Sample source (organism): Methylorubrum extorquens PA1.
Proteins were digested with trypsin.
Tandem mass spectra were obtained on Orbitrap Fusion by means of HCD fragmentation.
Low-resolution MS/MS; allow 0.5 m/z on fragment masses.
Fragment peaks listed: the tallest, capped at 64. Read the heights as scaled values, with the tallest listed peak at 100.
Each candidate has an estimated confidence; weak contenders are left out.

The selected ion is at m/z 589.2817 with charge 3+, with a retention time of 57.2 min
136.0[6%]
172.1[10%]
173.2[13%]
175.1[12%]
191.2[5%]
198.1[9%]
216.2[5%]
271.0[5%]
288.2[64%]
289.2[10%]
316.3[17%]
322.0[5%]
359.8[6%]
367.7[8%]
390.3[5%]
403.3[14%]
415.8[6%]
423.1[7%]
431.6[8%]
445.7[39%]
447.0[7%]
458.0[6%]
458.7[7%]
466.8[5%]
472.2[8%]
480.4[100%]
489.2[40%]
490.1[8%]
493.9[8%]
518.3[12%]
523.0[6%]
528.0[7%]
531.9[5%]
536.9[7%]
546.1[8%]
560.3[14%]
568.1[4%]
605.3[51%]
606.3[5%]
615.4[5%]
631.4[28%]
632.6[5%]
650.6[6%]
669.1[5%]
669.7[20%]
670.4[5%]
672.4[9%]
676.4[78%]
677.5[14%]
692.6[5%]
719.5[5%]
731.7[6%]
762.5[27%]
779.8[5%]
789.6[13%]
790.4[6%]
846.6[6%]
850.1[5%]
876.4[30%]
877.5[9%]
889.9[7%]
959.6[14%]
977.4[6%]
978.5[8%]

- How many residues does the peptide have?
  Residue count: 15.

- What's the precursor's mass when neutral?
  1764.823 Da, the result of (m/z minus 1.00728) times 3.

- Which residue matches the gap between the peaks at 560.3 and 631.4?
  For a gap of 71.1, the match is alanine (A), with residue mass 71.0.

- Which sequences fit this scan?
  * [Carbamyl]-ELHHAMQSLASDDLR (prob. 85%)

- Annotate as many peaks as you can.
  173.2 [b(1)+] | 175.1 [y(1)+] | 288.2 [y(2)+] | 316.3 [b(5)++] | 403.3 [y(3)+] | 445.7 [b(7)++] | 480.4 [b(8)-H2O++] | 489.2 [b(8)++] | 518.3 [y(4)+] | 560.3 [b(4)+] | 605.3 [y(5)+] | 606.3 [y(5)+ iso1] | 631.4 [b(5)+] | 632.6 [b(5)+ iso1] | 672.4 [y(12)++] | 676.4 [y(6)+] | 677.5 [y(6)+ iso1] | 762.5 [b(6)+] | 876.4 [y(8)+] | 877.5 [y(8)+ iso1] | 977.4 [b(8)+]

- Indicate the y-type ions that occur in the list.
  y1, y2, y3, y4, y5, y6, y8 and y12.

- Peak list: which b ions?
  b1, b4, b5, b6, b7 and b8.

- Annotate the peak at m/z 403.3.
  Peak at m/z 403.3, assigned y(3)+: the last 3 residues (DLR), charge 1+.

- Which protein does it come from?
  DUF465 domain-containing protein (BK022_16775, A0A1S1P3E3), residues 20 to 34.